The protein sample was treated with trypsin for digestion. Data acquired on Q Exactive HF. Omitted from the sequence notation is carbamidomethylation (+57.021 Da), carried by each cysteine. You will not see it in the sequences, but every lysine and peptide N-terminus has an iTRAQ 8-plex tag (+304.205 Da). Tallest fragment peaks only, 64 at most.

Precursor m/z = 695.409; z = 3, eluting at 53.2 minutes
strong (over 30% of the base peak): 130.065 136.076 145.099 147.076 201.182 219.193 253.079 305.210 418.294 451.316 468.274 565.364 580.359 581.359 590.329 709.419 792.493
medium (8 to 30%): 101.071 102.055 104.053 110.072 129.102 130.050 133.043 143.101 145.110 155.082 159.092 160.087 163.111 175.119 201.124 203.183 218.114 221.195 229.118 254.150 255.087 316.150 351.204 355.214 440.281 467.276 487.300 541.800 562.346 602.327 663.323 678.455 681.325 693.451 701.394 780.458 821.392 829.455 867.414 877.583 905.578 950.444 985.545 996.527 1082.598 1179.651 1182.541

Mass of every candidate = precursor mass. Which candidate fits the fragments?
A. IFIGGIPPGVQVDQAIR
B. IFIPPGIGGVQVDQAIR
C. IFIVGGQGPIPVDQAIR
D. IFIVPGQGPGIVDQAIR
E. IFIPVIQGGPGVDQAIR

A fits best. Compare the matched b and y ions: 16 for A, 10 for B, 8 for C, 8 for D and 8 for E.

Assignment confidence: 99%
Fragment matches: 101.071 [imm. Q], 175.119 [y1], 254.150 [internal-PGV], 351.204 [y6^2], 418.294 [b1], 487.300 [y4], 541.800 [y10^2], 565.364 [b2], 590.329 [y11^2], 602.327 [y5], 678.455 [b3], 701.394 [y6], 792.493 [b5], 829.455 [y7], 877.583 [a6], 905.578 [b6], 985.545 [y9], 1082.598 [y10], 1179.651 [y11]